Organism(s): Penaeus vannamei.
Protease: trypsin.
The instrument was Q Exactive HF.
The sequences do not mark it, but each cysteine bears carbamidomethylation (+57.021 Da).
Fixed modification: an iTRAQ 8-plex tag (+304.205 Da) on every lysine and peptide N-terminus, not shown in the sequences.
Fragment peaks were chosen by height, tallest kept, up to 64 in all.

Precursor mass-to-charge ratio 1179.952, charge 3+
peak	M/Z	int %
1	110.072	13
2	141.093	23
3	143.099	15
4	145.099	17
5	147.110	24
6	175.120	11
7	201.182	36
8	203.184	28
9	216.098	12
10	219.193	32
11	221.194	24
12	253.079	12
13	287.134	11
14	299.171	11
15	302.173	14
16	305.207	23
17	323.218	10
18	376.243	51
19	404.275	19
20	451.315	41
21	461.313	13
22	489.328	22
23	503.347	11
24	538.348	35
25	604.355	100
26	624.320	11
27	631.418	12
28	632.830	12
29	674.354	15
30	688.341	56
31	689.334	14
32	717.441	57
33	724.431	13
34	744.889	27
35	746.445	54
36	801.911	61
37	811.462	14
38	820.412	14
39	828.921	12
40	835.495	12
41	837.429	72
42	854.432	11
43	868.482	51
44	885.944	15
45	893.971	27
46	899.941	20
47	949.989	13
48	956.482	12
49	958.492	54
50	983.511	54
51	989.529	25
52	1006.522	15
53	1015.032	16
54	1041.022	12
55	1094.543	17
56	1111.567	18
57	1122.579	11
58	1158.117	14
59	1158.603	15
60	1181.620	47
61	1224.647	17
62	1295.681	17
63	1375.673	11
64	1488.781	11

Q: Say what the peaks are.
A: 451.315 [y1 +K], 538.348 [y2 +S], 724.431 [y3 +W], 811.462 [y4 +S], 868.482 [y5 +G], 461.313 [b1 +R], 631.418 [b3 +AV], 746.445 [b4 +D], 989.529 [b6 +QD], 624.320 [b9++ +NSG], 1375.673 [b10 +Q], 688.341 [b10++], 1488.781 [b11 +I], 744.889 [b11++], 801.911 [b12++ +N], 837.429 [b13++ +A], 893.971 [b14++ +L], 958.492 [b15++ +E], 1015.032 [b16++ +L], 1122.579 [b18++ +SQ], 828.921 [b13-NH3++], 949.989 [b15-NH3++], 1006.522 [b16-NH3++], 216.098 [internal SQ], 287.134 [internal SQA], 299.171 [internal GQI]

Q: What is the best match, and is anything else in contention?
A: RAVDQDNSGQINALELSQALQNGSWSK 0.98

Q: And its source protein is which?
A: Peflin (C7M84_015689, A0A423SQ53), residues 10 to 36.